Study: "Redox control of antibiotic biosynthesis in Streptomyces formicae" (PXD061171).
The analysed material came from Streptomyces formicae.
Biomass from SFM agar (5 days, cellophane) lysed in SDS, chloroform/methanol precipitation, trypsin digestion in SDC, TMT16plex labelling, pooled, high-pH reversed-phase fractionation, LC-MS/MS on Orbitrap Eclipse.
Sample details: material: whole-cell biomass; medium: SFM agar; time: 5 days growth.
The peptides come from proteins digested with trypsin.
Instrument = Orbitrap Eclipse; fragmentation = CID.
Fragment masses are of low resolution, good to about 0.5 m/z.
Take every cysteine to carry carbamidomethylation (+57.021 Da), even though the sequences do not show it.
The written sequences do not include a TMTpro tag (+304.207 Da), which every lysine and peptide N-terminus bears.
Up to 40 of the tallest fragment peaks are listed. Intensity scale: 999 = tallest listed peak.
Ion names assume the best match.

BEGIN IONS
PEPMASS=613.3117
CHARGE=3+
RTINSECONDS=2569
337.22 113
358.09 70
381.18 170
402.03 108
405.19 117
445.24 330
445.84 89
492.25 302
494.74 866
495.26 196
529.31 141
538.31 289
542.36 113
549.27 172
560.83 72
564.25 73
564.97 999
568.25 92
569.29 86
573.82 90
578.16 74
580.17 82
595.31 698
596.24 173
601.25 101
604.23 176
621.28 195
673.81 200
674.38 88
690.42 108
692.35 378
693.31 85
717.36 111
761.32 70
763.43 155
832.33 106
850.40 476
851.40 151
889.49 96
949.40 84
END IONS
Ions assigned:
405.19	y3 +ETR
492.25	y4 +S
621.28	y5 +E
692.35	y6 +A
763.43	y7 +A
850.40	y8 +S
949.40	y9 +V
690.42	b4
761.32	b5 +A
889.49	b6 +Q
445.24	b6 2+
494.74	b7 2+ +V
538.31	b8 2+ +S
573.82	b9 2+ +A
673.81	b11 2+ +AE
717.36	b12 2+ +S
604.23	y5-NH3
529.31	b8-H2O 2+
564.97	b9-H2O 2+
693.31	y6 M+1
851.40	y8 M+1
Proposed peptide: AEGQAQVSAAESETR - 0.99
Calculated monoisotopic mass: 1836.9138 Da; Precursor mass error: -0.3 ppm; Matched intensity: 67%; Bond coverage: 9 of 14; Source protein: RNA-binding protein (KY5_2122c, A0A291Q5R7); Protein positions: 215-229; Taxon: Streptomyces formicae; Residues whose order the peaks leave open: A1-Q4, E13-R15